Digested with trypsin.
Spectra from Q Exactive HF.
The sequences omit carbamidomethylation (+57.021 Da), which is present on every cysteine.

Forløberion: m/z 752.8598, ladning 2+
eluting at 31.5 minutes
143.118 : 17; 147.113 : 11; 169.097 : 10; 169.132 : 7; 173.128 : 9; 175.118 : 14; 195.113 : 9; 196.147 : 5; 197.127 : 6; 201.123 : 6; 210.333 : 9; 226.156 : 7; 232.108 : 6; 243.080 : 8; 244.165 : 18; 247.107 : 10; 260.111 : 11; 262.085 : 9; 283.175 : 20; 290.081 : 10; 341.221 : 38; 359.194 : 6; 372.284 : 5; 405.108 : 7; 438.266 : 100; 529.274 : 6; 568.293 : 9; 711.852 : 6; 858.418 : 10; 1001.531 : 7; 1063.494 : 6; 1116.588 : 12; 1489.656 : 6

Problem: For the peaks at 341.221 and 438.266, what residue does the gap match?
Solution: Taking the difference yields 97.045, in agreement with proline (P), residue mass 97.053.

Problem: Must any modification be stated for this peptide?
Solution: No, there is none to report.

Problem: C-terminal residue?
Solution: Lysine (K).

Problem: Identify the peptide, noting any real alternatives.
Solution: VCEDGPVFYPPPK (very high, 99%)

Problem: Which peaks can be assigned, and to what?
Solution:
- 147.113: y1
- 169.132: internal-PV-CO
- 195.113: internal-PP
- 197.127: internal-PV
- 226.156: y2-H2O
- 232.108: a2
- 244.165: y2
- 260.111: b2
- 262.085: internal-CE-CO
- 290.081: internal-CE
- 341.221: y3
- 405.108: internal-CED
- 438.266: y4
- 1001.531: y9
- 1116.588: y10